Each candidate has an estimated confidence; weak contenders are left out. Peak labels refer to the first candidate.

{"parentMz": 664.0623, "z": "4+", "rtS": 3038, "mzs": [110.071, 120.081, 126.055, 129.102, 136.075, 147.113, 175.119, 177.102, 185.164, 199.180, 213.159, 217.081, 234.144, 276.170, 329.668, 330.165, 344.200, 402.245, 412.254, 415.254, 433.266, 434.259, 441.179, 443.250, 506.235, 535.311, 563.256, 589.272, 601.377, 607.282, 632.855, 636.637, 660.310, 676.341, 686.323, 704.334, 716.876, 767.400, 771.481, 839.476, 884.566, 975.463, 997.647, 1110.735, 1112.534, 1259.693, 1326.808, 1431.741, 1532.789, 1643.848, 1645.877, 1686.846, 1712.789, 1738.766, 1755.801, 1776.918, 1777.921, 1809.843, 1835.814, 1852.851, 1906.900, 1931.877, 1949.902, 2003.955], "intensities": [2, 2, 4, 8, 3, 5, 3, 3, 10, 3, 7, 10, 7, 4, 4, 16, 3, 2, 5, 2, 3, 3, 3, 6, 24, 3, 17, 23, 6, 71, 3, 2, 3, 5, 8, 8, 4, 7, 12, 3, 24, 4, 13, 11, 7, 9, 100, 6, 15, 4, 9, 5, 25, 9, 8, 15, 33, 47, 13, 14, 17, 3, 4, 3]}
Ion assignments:
110.071 → imm(H)
120.081 → imm(F)
129.102 → y1-H2O
136.075 → imm(Y)
147.113 → y1
234.144 → y2
434.259 → y4
441.179 → internal NYY
506.235 → b4
535.311 → y5
589.272 → b5-H2O
607.282 → b5
676.341 → a6
686.323 → b6-H2O
704.334 → b6
1112.534 → y9
1738.766 → y14-NH3
1755.801 → y14
1835.814 → y15-NH3
1852.851 → y15
1931.877 → y16-H2O
1949.902 → y16
Candidate: RSFDTPPPPMDEK[+43.0058]HNYYTSISK - 85%
Chemical formula: C117H173N31O38S
Theoretical neutral mass: 2652.2279 Da
Error: -2.9 ppm
Cleavages seen: 10 of 21
Protein: Phosphoglycerate mutase 2 (Pgam2, O70250)
Location: 117-138
Organism: Mus musculus
Order not shown by the fragments: R1-D4, P9-K13, H14-Y17, S19-I20

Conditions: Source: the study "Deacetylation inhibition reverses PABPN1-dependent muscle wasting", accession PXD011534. Species of origin: Mus musculus. The study asks how reduced PABPN1 levels cause muscle wasting by comparing proteome and acetylome of mouse muscles expressing shRNA against PABPN1 with control muscles. Acetylated peptides were enriched with anti-acetyl-lysine beads and analysed alongside total proteomes. Conditions of this sample: genotype: PABPN1 knockdown (shRNA); extract: acetyl-lysine peptide enrichment. Protein cleavage by trypsin. Acquisition was done on Q Exactive.